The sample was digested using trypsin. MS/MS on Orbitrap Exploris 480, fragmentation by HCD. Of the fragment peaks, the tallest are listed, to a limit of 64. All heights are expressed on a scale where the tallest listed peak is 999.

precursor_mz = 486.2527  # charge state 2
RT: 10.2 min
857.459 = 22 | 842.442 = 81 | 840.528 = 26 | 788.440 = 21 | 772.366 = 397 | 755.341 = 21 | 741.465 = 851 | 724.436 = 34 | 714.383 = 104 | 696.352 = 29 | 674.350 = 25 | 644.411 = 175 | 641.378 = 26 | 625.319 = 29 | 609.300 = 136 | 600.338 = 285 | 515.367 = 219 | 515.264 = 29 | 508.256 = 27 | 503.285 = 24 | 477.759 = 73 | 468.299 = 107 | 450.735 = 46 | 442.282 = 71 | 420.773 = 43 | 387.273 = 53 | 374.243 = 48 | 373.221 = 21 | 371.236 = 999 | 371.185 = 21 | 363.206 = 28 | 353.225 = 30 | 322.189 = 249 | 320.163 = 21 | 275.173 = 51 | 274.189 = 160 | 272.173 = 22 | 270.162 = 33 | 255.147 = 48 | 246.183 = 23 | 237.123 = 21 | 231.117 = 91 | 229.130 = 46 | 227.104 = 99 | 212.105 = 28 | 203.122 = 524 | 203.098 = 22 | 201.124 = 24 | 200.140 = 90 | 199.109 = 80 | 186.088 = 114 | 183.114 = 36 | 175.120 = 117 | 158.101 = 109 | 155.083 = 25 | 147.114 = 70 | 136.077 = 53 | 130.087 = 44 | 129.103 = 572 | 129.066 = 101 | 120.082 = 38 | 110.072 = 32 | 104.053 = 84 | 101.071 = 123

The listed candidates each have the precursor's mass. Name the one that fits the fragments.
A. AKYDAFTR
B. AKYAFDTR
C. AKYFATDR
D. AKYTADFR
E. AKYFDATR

Answer: D
In terms of matched b and y ions, the counts are 6 for A, 6 for B, 6 for C, 8 for D and 6 for E.

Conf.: near certain, 99%
Peak annotations: Imm-F = 120.082, Imm-Y = 136.077, y1 = 175.120, b2-NH3 = 183.114, b2 = 200.140, y2 = 322.189, b3 = 363.206, y7²⁺ = 450.735, y4 = 508.256, y5 = 609.300, y6-NH3 = 755.341, y6 = 772.366
Probably co-isolated: MVPEKVLR (2+), giving b2 = 231.117, y3 = 387.273, y4 = 515.367, y5 = 644.411, y6 = 741.465